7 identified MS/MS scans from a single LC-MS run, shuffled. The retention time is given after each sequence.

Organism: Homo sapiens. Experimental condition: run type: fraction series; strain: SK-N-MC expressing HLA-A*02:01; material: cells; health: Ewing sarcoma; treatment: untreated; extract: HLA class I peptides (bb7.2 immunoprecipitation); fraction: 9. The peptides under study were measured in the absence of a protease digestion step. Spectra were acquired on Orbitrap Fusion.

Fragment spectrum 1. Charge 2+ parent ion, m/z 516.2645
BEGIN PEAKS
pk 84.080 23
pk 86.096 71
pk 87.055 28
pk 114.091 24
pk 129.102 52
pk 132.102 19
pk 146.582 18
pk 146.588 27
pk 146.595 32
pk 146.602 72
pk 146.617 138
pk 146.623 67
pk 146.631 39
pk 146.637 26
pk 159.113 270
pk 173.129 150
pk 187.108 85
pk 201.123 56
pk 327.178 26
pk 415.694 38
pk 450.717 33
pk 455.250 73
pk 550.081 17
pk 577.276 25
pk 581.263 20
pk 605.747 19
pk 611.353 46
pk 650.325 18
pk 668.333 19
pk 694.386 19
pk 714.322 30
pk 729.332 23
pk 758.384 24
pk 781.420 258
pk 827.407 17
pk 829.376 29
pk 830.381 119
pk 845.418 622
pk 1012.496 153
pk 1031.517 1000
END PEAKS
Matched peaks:
132.102	y1
455.250	y4
611.353	y5
758.384	y6
845.418	y7
187.108	b2
577.276	b5
450.717	b8²⁺
114.091	y1-H2O
694.386	y6-CH4SO
781.420	y7-CH4SO
827.407	y7-H2O
159.113	a2
1031.517	p
86.096	immonium L/I
Best candidate: SVSM(ox)RPPEI
Probability correct: 99%
Other possibilities: -
Retention time: 37.7 min

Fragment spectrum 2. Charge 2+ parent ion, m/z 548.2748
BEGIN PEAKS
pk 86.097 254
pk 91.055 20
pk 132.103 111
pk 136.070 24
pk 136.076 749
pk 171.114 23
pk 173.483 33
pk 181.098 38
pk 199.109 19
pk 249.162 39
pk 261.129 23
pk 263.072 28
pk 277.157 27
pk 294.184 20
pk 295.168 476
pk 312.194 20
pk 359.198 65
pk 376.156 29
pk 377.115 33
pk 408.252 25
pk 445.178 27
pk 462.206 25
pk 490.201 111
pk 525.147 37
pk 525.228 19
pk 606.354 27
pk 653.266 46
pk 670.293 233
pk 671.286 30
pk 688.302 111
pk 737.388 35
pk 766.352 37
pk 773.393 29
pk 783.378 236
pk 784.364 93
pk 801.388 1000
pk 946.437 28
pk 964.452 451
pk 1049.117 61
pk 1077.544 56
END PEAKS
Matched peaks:
132.103	y1
295.168	y2
408.252	y3
606.354	y5
261.129	b2
376.156	b3
490.201	b4
688.302	b6
801.388	b7
964.452	b8
277.157	y2-H2O
670.293	b6-H2O
737.388	b7-CH4SO
783.378	b7-H2O
784.364	b7-NH3
946.437	b8-H2O
462.206	a4
773.393	a7
171.114	int(PT-CO)
181.098	int(PT-H2O)
199.109	int(PT)
263.072	int(M(ox)D)
294.184	int(PTL-H2O)
312.194	int(PTL)
377.115	int(M(ox)DN)
86.097	immonium L/I
136.076	immonium Y
Best candidate: LM(ox)DNPTLYL
Probability correct: 99%
Other possibilities: -
Retention time: 83.7 min

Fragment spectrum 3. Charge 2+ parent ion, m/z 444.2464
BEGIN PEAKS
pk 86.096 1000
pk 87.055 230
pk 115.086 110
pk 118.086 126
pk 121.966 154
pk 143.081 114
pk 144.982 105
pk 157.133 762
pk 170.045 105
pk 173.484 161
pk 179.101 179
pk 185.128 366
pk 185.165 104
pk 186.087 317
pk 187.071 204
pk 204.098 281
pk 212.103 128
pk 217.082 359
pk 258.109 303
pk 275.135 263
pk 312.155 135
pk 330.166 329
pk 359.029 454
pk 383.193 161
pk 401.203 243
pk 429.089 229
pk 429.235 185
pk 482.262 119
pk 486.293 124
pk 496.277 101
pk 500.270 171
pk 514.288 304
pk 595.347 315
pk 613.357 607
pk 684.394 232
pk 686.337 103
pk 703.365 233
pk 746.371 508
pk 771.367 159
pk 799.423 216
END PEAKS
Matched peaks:
204.098	y2
275.135	y3
703.365	y7
185.128	b2
401.203	b4
514.288	b5
613.357	b6
684.394	b7
186.087	y2-H2O
187.071	y2-NH3
258.109	y3-NH3
686.337	y7-NH3
799.423	y8-NH3
383.193	b4-H2O
496.277	b5-H2O
595.347	b6-H2O
157.133	a2
486.293	a5
217.082	int(SE)
312.155	int(LSE-H2O)
330.166	int(LSE)
429.235	int(SELV)
86.096	immonium L/I
87.055	immonium N
Best candidate: ALSELVANA
Probability correct: 99%
Other possibilities: -
Retention time: 66.5 min

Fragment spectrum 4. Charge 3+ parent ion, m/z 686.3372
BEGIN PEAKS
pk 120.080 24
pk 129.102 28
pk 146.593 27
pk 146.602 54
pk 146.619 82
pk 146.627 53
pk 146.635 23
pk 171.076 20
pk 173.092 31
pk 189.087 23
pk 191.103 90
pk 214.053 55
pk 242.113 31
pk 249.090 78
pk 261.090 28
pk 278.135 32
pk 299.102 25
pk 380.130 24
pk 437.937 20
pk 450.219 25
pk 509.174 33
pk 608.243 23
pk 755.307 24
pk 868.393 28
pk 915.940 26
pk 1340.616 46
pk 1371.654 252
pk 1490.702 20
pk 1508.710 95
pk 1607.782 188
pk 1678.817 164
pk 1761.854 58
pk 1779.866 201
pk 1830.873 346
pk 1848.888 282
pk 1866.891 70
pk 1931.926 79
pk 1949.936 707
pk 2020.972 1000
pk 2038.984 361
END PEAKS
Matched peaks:
191.103	y2
278.135	y3
450.219	y5
249.090	b2
380.130	b3
509.174	b4
608.243	b5
755.307	b6
868.393	b7
1340.616	b11
1508.710	b13
1607.782	b14
1678.817	b15
1779.866	b16
1866.891	b17
173.092	y2-H2O
1490.702	b13-H2O
1761.854	b16-H2O
1848.888	b17-H2O
1949.936	b18-H2O
171.076	int(TS-H2O)
189.087	int(TS)
261.090	int(ME)
120.080	immonium F
Best candidate: TM(ox)MEVFLQEKSPAVATSTA
Probability correct: 95%
Other possibilities: -
Retention time: 69.4 min

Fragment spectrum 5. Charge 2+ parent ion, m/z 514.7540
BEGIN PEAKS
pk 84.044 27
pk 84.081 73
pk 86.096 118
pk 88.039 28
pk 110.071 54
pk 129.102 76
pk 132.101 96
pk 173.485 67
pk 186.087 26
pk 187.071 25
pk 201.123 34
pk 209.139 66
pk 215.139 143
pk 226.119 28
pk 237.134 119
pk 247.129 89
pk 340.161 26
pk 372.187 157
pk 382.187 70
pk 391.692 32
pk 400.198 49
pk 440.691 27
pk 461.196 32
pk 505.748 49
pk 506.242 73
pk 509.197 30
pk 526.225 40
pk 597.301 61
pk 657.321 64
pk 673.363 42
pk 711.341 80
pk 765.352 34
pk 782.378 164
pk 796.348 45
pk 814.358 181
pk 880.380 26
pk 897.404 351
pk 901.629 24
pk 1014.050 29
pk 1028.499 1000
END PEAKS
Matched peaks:
132.101	y1
247.129	y2
657.321	y6
372.187	b3
597.301	b5
711.341	b6
782.378	b7
391.692	b7²⁺
897.404	b8
226.119	b4-H2O²⁺
765.352	b7-NH3
880.380	b8-NH3
440.691	b8-NH3²⁺
505.748	p-H2O²⁺
506.242	p-NH3²⁺
1028.499	p
340.161	int(PQN)
526.225	int(PQNAD)
84.044	immonium Q-NH3
84.081	immonium K-NH3
86.096	immonium L/I
88.039	immonium D
Best candidate: KQDPQNADL
Probability correct: 99%
Other possibilities: -
Retention time: 24.7 min

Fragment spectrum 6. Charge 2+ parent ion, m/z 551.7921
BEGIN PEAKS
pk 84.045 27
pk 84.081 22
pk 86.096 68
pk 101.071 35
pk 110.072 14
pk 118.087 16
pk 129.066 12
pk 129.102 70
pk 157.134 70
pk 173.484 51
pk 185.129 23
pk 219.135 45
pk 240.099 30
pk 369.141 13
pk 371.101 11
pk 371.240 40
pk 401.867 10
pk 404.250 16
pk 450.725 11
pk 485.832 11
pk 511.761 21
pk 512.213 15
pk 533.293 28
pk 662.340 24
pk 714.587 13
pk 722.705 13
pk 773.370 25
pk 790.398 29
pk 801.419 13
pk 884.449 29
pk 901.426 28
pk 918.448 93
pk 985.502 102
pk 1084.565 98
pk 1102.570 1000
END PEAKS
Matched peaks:
118.087	y1
219.135	y2
404.250	y4
533.293	y5
662.340	y6
790.398	y7
918.448	y8
185.129	b2
884.449	b8
985.502	b9
773.370	y7-NH3
901.426	y8-NH3
450.725	y8-H2O²⁺
157.134	a2
1102.570	p
84.045	immonium E-H2O
84.081	immonium K-NH3
86.096	immonium L/I
101.071	immonium Q
Best candidate: ALQQEEGKTV
Probability correct: 99%
Other possibilities: -
Retention time: 25.4 min

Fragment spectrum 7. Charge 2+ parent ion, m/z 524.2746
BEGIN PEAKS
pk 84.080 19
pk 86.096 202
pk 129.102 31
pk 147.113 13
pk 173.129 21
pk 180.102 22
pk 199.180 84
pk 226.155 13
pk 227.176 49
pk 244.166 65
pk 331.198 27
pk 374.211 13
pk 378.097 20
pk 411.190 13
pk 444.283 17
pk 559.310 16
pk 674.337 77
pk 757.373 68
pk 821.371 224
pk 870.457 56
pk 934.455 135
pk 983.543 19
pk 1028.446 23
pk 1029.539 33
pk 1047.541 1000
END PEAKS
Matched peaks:
147.113	y1
244.166	y2
331.198	y3
444.283	y4
559.310	y5
674.337	y6
821.371	y7
411.190	y7²⁺
934.455	y8
227.176	b2
374.211	b3
129.102	y1-H2O
226.155	y2-H2O
757.373	y7-CH4SO
870.457	y8-CH4SO
199.180	a2
1047.541	p
378.097	int(M(ox)DD)
84.080	immonium K-NH3
86.096	immonium L/I
Best candidate: ILM(ox)DDLSPK
Probability correct: 99%
Other possibilities: -
Retention time: 42.9 min